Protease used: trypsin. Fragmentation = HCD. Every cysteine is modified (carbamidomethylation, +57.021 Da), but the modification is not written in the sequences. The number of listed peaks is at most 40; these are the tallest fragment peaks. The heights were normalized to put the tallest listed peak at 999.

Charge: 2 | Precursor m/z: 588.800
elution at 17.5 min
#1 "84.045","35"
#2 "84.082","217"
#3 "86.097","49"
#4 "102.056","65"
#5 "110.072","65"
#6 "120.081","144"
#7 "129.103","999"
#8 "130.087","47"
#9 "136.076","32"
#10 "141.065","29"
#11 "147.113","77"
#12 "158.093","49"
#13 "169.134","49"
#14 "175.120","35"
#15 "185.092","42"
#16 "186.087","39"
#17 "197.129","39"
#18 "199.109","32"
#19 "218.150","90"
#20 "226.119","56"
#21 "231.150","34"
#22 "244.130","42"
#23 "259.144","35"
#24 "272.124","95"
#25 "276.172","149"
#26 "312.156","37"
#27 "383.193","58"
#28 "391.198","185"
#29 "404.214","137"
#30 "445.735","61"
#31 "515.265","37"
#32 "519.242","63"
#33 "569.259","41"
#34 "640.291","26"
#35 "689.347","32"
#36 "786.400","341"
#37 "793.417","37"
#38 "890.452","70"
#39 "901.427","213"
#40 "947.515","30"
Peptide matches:
1) FKDPVADGEAK 99%
Mods: none
Molecular formula: C52H81N13O18
Theoretical neutral mass: 1175.5823 Da
Explained intensity: 77%
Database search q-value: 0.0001
Observed mass: 1175.585 Da
Stretches of unproven order: V5-A6, G8-E9
Peak assignments: {"y1": 147.11, "y2": 218.15, "y4": 404.21, "y5": 519.24, "y7": 689.35, "y8": 786.40, "y9": 901.43, "y10^2": 515.27, "b2": 276.17, "b3": 391.20, "y1-H2O": 129.10, "y1-NH3": 130.09, "b2-NH3": 259.14, "int DPV": 312.16, "int DPVA": 383.19, "int PVADGE": 569.26, "immonium E-H2O": 84.05, "immonium K-NH3": 84.08, "immonium E": 102.06, "immonium F": 120.08}